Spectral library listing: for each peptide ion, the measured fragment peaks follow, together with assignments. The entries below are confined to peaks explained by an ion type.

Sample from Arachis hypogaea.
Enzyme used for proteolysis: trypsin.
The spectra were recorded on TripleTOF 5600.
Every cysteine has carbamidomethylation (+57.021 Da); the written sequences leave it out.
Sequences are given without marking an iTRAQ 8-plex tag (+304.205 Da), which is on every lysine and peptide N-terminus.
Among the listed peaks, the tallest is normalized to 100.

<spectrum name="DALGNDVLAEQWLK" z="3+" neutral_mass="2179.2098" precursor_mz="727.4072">
<mz>157.132 159.091 173.091 185.126 201.087 230.076 287.099 329.144 400.184 420.236 451.315 463.277 491.270 564.400 576.361 604.359 661.375 750.469 775.424 861.524 890.449 989.519 990.558 1173.635 1173.676 1302.683</mz>
<i>6 64 8 10 16 5 15 7 7 71 100 5 69 60 11 61 21 20 13 6 17 72 10 10 6 7</i>
<ann>"int AL-CO" "imm W" "int AE-CO" "int AL" "int AE" "int ND" "int GND" "int NDV" "int LGND" "b1" "y1" "a2" "b2" "y2" "a3" "b3" "b4" "y3" "b5" "y4-NH3" "b6" "b7" "y5-NH3" "b9" "y7-H2O" "b10"</ann>
</spectrum>
How sure: almost certain

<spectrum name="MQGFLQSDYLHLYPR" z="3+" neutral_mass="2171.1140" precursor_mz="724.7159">
<mz>110.071 136.073 175.117 272.168 305.210 436.248 548.319 621.324 768.415 961.543</mz>
<i>29 100 24 22 35 33 17 25 13 16</i>
<ann>"imm H" "imm Y" "y1" "y2" "tag ion" "b1" "y4" "b3" "b4" "y7"</ann>
</spectrum>
How sure: highly likely